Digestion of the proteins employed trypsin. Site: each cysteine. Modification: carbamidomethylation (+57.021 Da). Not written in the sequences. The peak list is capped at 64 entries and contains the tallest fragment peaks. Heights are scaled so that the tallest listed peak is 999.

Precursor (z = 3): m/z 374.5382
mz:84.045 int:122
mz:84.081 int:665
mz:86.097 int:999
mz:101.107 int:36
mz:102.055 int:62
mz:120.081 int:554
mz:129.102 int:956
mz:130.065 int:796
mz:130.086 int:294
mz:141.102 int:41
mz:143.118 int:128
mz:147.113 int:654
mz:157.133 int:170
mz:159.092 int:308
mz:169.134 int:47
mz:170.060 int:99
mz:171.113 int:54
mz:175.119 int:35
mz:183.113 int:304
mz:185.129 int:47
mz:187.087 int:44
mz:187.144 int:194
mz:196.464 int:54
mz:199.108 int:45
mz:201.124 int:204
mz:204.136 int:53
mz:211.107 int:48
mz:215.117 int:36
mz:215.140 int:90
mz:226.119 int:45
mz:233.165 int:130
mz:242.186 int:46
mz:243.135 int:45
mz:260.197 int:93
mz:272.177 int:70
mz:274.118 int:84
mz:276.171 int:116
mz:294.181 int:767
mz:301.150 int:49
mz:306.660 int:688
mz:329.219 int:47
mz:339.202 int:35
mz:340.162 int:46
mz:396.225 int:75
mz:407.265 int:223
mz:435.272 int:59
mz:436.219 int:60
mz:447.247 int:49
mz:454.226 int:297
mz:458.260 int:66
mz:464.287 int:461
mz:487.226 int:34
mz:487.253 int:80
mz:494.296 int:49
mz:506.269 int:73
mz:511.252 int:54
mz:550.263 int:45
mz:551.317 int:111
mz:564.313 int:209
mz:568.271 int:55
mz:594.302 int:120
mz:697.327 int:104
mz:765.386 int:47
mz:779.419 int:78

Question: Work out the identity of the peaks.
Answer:
  147.113 y1
  294.181 y2
  407.265 y3
  204.136 y3^2
  464.287 y4
  765.386 y6
  447.247 y7^2
  129.102 y1-H2O
  130.086 y1-NH3
  276.171 y2-H2O
  211.107 b2-H2O
  339.202 b3-H2O
  454.226 b4-H2O
  697.327 b6-H2O
  102.055 a1
  201.124 a2
  329.219 a3
  143.118 int. GL-CO
  171.113 int. GL
  487.226 int. KDWG
  84.045 immonium E-H2O
  84.081 immonium K-NH3
  86.097 immonium L/I
  101.107 immonium K
  120.081 immonium F
  159.092 immonium W

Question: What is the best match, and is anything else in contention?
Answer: EVKDWGLFK [0.99]

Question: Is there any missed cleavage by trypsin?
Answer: Missed sites: 1, after K3.